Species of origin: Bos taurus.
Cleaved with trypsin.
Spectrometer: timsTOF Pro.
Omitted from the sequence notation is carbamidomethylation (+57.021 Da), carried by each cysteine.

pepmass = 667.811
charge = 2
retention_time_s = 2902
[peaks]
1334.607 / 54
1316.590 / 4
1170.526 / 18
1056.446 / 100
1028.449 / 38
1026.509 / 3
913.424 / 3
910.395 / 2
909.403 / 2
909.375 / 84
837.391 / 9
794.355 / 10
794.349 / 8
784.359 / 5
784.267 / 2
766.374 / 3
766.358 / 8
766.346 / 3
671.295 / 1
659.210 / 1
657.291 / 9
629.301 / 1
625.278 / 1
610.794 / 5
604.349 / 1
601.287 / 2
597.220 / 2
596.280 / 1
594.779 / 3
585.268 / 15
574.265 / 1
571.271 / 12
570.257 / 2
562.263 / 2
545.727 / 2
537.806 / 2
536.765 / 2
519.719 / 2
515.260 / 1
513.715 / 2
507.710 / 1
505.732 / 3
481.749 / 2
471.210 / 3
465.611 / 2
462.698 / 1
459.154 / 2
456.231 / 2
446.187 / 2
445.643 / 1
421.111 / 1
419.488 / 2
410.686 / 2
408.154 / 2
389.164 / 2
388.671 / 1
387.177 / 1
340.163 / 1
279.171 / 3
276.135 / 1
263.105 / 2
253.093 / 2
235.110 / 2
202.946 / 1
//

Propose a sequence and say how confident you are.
{"DNRPSSHDFIF": "99%"}

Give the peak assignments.
253.093: int HD
279.171: y2
388.671: b7-H2O++
389.164: b7-NH3++
446.187: b8-H2O++
519.719: b9-H2O++
570.257: b5
585.268: b10++
601.287: y10-H2O++
629.301: a6
657.291: b6
766.358: a7
794.355: b7
909.375: b8
1028.449: a9
1056.446: b9
1334.607: parent

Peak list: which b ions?
b5, b6, b7, b8, b9 and b10.

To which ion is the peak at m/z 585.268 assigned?
The identity of the m/z 585.268 peak is b10++: the first 10 residues (DNRPSSHDFI), charge 2+.

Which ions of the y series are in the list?
y2.

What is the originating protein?
NACHT domain-containing protein (A0A3Q1MRD1), residues 725 to 735.